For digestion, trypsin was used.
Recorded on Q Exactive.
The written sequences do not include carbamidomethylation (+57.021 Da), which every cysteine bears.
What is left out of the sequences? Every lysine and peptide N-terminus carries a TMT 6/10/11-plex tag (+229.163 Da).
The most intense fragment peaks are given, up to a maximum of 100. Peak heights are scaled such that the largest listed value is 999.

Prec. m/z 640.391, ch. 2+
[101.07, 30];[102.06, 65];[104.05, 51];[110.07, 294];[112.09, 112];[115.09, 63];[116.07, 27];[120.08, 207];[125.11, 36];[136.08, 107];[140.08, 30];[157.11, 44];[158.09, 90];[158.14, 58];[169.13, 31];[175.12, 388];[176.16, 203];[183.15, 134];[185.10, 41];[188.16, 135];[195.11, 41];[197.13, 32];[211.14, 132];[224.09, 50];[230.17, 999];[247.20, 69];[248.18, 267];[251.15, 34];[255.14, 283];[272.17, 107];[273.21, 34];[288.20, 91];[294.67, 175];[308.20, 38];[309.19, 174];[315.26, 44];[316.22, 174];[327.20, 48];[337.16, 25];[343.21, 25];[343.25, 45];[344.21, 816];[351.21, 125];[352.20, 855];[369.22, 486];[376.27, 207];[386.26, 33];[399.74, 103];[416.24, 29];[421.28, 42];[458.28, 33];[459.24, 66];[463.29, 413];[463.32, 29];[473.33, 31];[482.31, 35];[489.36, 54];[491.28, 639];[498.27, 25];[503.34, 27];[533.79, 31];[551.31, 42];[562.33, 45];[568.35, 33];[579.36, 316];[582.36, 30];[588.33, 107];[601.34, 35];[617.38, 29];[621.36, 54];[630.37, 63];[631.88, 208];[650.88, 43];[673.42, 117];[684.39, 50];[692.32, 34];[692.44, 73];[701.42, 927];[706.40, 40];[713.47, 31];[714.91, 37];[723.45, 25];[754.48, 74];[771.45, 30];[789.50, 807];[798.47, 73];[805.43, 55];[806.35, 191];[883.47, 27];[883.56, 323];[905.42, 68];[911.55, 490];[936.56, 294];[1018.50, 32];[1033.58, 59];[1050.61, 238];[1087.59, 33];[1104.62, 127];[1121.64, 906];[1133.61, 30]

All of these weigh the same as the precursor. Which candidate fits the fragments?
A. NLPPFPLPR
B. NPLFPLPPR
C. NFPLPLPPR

C - NFPLPLPPR.

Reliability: 99%
Identified fragments: 112.09 R-17 immonium, 120.08 F immonium, 157.11 y1-18, 158.09 y1-17, 175.12 y1, 183.15 PL-28 internal, 195.11 PP internal, 211.14 PL internal, 230.17 intact tag, 255.14 y2-17, 272.17 y2, 308.20 PLP internal, 316.22 a1, 344.21 b1, 351.21 y3-18, 352.20 y3-17, 369.22 y3, 421.28 PLPL internal, 463.29 a2, 482.31 y4, 491.28 b2, 562.33 y5-17, 579.36 y5, 588.33 b3, 631.88 p-17^2, 673.42 a4, 684.39 b4-17, 692.44 y6, 701.42 b4, 789.50 y7, 798.47 b5, 883.56 a6, 911.55 b6, 936.56 y8